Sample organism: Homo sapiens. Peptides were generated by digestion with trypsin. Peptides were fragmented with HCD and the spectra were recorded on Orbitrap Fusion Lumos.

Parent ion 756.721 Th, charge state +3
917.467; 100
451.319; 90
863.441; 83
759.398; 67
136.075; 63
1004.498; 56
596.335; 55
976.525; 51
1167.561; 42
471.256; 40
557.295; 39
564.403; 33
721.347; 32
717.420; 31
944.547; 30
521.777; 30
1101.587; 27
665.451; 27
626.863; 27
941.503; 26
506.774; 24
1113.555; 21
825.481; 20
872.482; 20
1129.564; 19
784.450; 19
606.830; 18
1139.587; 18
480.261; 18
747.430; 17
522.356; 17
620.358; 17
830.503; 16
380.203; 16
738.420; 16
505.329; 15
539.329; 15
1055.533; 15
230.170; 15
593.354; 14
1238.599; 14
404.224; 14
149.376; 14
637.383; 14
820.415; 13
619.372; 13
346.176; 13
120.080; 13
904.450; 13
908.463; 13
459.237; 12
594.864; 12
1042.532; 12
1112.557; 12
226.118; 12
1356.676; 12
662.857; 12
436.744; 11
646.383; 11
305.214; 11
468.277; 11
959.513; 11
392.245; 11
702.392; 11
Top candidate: [+304.2071]-YQYLSAAYSPVTTDTQR (confident, 99%)
Mods: a TMTpro tag on the N-terminus | Intensity explained: 36% | Observed mass: 2267.141 Da | Order not fixed by the main ion series: T12-D14, T15-R17
Annotation: imm(Y) at 136.08; tag ion at 305.21; y3 at 404.22; y8(2+) at 459.24; b1 at 468.28; b2 at 596.34; y6 at 721.35; b3 at 759.40; y7 at 820.42; b4 at 872.48; y8 at 917.47; b5-18 at 941.50; b5 at 959.51; y9 at 1004.50; b7 at 1101.59; y10 at 1167.56; y11 at 1238.60